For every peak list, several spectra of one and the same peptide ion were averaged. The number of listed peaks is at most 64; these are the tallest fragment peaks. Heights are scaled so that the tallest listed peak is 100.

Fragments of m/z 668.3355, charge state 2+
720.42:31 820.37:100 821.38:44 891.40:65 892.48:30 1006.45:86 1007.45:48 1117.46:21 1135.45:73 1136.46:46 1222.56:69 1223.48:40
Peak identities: {"y8": 820.37, "y9": 891.40, "y10": 1006.45, "y11": 1135.45, "y12": 1222.56, "y11-H2O": 1117.46, "y8 isotope": 821.38, "y9 isotope": 892.48, "y10 isotope": 1007.45, "y11 isotope": 1136.46, "y12 isotope": 1223.48}
Top candidate: LSEDATTTVSPSK, 90%
Mods: none | Molecular formula: C55H94N14O24 | Calculated mass: 1334.6565 Da | Explained intensity: 95% | Backbone bonds with an ion: 5 of 12

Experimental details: Taxonomy: Zea mays. MS/MS fragmentation: HCD. MS2 resolution: low (0.5 m/z tolerance).